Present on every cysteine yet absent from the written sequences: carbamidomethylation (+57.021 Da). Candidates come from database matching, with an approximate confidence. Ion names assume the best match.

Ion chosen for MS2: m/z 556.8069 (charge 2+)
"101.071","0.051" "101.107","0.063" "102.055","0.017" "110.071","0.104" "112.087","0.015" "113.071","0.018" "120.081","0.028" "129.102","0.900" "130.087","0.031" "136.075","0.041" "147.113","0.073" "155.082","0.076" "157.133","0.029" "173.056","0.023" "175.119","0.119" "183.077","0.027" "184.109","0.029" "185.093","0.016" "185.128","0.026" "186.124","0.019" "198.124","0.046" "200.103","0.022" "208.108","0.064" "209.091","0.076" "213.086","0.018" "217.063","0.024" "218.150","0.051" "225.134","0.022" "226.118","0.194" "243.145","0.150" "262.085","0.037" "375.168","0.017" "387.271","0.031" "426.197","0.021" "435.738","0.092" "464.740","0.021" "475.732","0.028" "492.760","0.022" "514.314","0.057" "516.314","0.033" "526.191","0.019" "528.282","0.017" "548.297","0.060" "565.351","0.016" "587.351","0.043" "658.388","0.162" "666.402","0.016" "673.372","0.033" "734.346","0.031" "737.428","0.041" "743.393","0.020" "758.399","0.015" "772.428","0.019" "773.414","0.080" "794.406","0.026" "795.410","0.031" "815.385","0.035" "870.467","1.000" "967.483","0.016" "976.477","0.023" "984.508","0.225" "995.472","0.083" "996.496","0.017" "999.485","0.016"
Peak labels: y1 (175.119), y3 (387.271), y4 (516.314), y5 (587.351), y6 (658.388), y7 (773.414), y8 (870.467), y8++ (435.738), y9 (984.508), y9++ (492.760), b2 (243.145), y9-NH3 (967.483), b2-H2O (225.134), b2-NH3 (226.118), a1 (101.107), parent-NH3++ (548.297), int(PD-CO) (185.093), int(PD) (213.086), immonium E (102.055), immonium R-NH3 (112.087)
Peptide call: KNPDAAELVR, 99%
Mods: none | Elemental formula: C47H81N15O16 | Error: +0.6 ppm | Matched intensity: 50% | Bond coverage: 8 of 9 | Measured neutral mass: 1111.599 Da | Order taken from the database: L8-V9

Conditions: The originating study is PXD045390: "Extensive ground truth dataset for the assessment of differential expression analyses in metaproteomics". The sample was digested using trypsin. Instrument = Orbitrap Exploris 480; fragmentation = HCD.